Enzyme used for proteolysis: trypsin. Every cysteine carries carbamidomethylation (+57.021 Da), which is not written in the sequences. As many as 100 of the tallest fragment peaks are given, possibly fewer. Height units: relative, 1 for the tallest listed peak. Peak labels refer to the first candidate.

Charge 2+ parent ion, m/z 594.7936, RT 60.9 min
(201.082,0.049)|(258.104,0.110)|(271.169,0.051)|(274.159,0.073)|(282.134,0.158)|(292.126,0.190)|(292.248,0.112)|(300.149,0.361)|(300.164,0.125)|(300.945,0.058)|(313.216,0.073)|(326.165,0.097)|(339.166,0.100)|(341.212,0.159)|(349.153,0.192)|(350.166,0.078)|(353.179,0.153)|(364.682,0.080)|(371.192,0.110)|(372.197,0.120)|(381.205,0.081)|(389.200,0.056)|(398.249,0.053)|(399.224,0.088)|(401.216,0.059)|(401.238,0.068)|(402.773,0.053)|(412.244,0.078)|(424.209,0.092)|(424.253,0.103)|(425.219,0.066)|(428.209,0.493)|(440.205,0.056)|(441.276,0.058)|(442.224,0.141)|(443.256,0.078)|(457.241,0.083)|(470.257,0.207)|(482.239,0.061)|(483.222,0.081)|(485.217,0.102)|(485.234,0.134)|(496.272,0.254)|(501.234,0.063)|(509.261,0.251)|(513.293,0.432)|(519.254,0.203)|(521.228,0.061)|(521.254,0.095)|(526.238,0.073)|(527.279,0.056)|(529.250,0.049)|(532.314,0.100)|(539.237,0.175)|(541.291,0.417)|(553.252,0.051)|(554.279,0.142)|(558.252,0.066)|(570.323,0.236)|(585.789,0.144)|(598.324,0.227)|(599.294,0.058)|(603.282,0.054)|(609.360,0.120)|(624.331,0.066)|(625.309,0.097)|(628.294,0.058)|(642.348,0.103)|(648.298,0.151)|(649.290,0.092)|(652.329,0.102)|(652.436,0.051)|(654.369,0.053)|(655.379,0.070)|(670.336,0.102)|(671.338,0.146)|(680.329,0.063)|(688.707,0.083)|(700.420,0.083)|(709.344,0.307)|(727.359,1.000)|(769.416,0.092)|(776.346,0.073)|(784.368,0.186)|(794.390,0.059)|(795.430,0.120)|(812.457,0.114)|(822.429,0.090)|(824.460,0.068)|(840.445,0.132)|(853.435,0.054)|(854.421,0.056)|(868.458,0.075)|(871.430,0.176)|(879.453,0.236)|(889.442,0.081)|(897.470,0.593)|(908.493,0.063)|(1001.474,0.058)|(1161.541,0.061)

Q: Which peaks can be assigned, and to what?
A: 292.13 = y2 +LC | 349.15 = y3 +G | 519.25 = y5 +GI | 648.30 = y6 +E | 776.35 = y8 +GA | 889.44 = y9 +L | 300.15 = b3 +AVE | 470.26 = b5 +LG | 541.29 = b6 +A | 670.34 = b7 +E | 727.36 = b8 +G | 840.45 = b9 +I | 897.47 = b10 +G | 871.43 = y9-H2O | 652.33 = b7-H2O | 709.34 = b8-H2O | 822.43 = b9-H2O | 879.45 = b10-H2O | 585.79 = precursor-H2O^2 | 258.10 = internal GAE | 371.19 = internal ELGA | 399.22 = internal VELG

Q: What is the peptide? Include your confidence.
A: AVELGAEGIGLC
Confidence in the match: confident

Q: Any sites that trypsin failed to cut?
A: None present.